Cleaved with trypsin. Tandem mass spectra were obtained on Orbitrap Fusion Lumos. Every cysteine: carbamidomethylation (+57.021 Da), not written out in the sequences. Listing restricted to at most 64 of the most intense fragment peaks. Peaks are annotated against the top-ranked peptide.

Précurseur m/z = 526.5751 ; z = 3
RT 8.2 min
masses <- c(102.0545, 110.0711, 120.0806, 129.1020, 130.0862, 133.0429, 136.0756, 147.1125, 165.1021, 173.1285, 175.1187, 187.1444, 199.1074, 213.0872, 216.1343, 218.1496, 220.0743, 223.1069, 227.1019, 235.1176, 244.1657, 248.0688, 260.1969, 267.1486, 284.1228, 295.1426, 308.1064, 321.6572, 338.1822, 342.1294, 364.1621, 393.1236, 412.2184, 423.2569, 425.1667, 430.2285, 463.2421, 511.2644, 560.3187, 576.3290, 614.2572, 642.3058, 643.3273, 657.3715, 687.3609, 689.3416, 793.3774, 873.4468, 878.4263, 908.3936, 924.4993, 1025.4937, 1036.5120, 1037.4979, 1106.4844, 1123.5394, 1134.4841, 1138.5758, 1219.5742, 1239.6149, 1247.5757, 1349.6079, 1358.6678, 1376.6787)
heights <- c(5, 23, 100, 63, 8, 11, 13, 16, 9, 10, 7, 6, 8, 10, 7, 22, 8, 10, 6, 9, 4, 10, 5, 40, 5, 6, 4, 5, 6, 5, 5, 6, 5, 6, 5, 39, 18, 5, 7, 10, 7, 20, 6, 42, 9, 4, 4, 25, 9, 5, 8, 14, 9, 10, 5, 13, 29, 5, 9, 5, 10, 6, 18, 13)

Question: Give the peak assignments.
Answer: 147.1125 [y1]; 260.1969 [y2]; 423.2569 [y3]; 560.3187 [y4]; 657.3715 [y5]; 873.4468 [y7]; 1036.5120 [y8]; 1123.5394 [y9]; 295.1426 [b2]; 129.1020 [y1-18]; 130.0862 [y1-17]; 267.1486 [a2]; 364.1621 [internal EPH]; 511.2644 [internal PHYI]; 102.0545 [immonium E]; 110.0711 [immonium H]; 120.0806 [immonium F]; 133.0429 [immonium C(cam)]; 136.0756 [immonium Y]

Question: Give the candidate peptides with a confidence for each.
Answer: FFCSYSEPHYIK - high

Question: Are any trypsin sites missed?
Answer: Zero missed sites.

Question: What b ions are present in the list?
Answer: b2.